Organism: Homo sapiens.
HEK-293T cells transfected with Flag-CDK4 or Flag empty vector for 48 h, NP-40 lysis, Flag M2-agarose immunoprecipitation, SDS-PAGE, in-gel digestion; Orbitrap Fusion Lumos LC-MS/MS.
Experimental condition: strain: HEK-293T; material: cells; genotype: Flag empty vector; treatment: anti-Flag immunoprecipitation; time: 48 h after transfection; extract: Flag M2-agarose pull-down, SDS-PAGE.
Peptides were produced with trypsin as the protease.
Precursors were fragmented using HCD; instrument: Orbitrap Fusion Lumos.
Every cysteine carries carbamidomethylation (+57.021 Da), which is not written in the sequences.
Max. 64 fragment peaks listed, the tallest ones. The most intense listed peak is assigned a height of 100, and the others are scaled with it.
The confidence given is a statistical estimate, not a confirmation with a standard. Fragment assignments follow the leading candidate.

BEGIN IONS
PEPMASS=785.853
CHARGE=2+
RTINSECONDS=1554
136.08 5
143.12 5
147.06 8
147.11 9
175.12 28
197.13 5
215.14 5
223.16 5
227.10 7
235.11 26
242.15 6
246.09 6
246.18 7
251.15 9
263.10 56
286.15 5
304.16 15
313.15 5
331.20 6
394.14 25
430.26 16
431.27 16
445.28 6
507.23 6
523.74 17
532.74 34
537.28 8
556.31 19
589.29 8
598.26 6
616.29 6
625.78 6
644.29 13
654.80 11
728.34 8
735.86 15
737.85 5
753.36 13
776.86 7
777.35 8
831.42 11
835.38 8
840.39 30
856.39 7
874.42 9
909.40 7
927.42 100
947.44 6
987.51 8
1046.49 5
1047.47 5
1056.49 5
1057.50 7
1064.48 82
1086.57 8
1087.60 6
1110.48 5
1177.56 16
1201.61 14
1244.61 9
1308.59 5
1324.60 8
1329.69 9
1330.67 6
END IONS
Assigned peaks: 175.12 (y1+ +R); 537.28 (y4+ +YAQ); 753.36 (y6+ +SE); 840.39 (y7+ +S); 927.42 (y8+ +S); 1064.48 (y9+ +H); 532.74 (y9++); 1177.56 (y10+ +L); 589.29 (y10++); 1308.59 (y11+ +M); 654.80 (y11++); 728.34 (y12++ +F); 263.10 (b2+ +DF); 394.14 (b3+ +M); 507.23 (b4+ +L); 644.29 (b5+ +H); 286.15 (y2-NH3+); 909.40 (y8-H2O+); 523.74 (y9-H2O++); 235.11 (a2+); 616.29 (a5+); 776.86 (precursor-H2O++); 223.16 (int. LH-CO); 251.15 (int. LH); 136.08 (immonium Y); 777.35 (precursor-H2O++ iso1)
Potential peptides:
1. DFMLHSSSEYAQR | near certain, 99%
PTMs: none
Formula: C67H99N19O23S
Monoisotopic mass: 1569.6882 Da
Explained intensity: 64%
Backbone bonds with an ion: 9 of 12
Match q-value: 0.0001
From protein: Immunoglobulin superfamily member 3 (IGSF3, O75054)
Measured neutral mass: 1569.691 Da
Residues the ladder does not order: S8-E9, Y10-Q12